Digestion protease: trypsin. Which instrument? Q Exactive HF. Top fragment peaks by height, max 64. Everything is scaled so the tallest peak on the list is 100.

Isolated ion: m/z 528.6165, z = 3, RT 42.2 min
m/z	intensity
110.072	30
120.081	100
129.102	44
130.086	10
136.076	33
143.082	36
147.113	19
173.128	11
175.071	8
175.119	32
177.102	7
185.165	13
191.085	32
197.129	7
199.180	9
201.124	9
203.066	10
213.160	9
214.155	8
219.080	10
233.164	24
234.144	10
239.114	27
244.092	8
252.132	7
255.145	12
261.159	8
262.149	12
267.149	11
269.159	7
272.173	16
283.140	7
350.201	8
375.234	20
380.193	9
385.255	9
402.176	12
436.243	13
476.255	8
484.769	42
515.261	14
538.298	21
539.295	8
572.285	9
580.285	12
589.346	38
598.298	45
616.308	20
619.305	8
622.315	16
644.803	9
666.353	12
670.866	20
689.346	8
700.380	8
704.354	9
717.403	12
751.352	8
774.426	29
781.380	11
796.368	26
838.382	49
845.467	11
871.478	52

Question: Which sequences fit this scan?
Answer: HTYITPPGQGFLPR
Confidence: 0.99

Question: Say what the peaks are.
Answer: imm(H) (110.072); imm(F) (120.081); imm(Y) (136.076); y1 (175.119); int FL-CO (233.164); b2 (239.114); int PPG (252.132); y2-NH3 (255.145); int FL (261.159); y2 (272.173); int PGQ (283.140); int PPGQ (380.193); y3 (385.255); b3 (402.176); y8++ (436.243); y9-NH3++ (476.255); y9++ (484.769); b4 (515.261); y5 (589.346); b5-H2O (598.298); b5 (616.308); y6-NH3 (700.380); y6 (717.403); y7 (774.426); y8 (871.478)
Probable co-eluting peptide: SDGKLTSLDQYISR [z=3] - b2 (203.066); y2 (262.149); y3 (375.234); y4 (538.298); y5 (666.353); b7 (689.346); y6 (781.380)